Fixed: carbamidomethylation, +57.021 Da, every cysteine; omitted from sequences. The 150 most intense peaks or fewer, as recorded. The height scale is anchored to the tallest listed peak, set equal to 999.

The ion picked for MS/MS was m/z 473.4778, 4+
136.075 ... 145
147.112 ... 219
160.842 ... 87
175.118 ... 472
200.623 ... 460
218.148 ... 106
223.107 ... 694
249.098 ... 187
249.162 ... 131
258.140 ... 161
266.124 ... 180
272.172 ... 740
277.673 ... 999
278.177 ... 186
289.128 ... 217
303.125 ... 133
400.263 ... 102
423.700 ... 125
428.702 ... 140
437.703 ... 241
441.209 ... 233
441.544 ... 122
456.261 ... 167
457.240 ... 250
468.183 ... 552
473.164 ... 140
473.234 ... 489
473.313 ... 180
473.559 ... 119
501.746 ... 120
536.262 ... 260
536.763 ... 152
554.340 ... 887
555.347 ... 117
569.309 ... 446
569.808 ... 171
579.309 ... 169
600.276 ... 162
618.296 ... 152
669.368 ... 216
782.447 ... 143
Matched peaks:
175.118,y1 +R
272.172,y2 +P
400.263,y3 +K
249.162,y4²⁺ +P
554.340,y5 +G
277.673,y5²⁺
669.368,y6 +D
782.447,y7 +L
579.309,y10²⁺ +CSK
266.124,b2 +HQ
468.183,b4 +SD
303.125,b5²⁺ +H
249.098,b2-NH3
278.177,y5²⁺ iso1
555.347,y5 iso1
Candidate: HQSDHECSKLDGPKPR - almost certain
Formula: C77H123N27O27S
Theoretical neutral mass: 1889.8802 Da
Error: +1.0 ppm
Bond coverage: 11 of 15
Observed mass: 1889.882 Da

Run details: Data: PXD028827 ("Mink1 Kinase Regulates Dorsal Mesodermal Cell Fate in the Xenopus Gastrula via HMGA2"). Biological source: Xenopus tropicalis. Conditions of this sample: material: whole embryo lysate, soluble fraction; genotype: wild type; treatment: uninjected control; time: stage 12. Instrument of acquisition: LTQ Orbitrap Elite.